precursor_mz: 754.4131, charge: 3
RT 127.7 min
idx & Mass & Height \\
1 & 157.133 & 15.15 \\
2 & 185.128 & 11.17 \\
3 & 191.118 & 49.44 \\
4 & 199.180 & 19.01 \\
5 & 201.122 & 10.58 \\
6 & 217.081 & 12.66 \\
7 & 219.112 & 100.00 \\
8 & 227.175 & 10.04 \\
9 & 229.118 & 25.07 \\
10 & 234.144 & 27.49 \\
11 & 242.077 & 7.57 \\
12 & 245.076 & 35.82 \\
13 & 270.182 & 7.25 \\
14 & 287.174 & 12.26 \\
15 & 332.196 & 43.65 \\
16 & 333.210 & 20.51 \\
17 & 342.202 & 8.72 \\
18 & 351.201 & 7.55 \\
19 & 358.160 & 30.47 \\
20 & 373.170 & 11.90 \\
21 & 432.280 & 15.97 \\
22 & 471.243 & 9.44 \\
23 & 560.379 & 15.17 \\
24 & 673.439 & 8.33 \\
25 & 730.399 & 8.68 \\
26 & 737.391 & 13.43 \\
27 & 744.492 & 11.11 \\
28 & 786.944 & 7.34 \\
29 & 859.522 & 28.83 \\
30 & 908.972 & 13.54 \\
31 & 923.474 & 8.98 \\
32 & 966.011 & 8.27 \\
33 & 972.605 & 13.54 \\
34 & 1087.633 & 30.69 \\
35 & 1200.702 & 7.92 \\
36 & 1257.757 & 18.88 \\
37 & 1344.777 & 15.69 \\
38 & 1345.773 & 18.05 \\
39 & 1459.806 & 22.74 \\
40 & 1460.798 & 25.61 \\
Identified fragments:
  157.133 internal AL-CO
  185.128 internal AL
  191.118 a2
  199.180 internal LL-CO
  201.122 internal LD-CO
  217.081 internal DE-CO
  219.112 b2
  227.175 internal LL
  229.118 internal LD
  234.144 y2
  245.076 internal DE
  332.196 b3
  333.210 y3
  342.202 internal LLD
  358.160 internal LDE
  373.170 internal IDSG
  432.280 y4
  471.243 internal LLDE
  560.379 y5
  730.399 y14 2+
  744.492 y7
  786.944 y15 2+
  859.522 y8
  908.972 y17 2+
  972.605 y9
  1087.633 y10
  1200.702 y11
  1257.757 y12
  1344.777 y13
  1345.773 y13 isotope
  1459.806 y14
  1460.798 y14 isotope
Peptide call: FALLDEIDSGLDIDALKVVSK (confidence 99%)
Mods: none; Elemental formula: C102H169N23O34; Error: -1.2 ppm; Intensity explained: 90%; Measured neutral mass: 2260.217 Da; Order not shown by the fragments: F1-A2, D5-E6, A15-L16, S20-K21

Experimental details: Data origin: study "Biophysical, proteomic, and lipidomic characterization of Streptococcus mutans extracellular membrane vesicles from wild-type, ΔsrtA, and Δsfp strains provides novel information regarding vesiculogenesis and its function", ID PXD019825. The specimen is from Streptococcus mutans serotype C. Sample details: material: cytoplasmic membrane; medium: Terleckyj defined medium; genotype: srtA deletion. Enzyme used for proteolysis: trypsin. The data come from Q Exactive HF.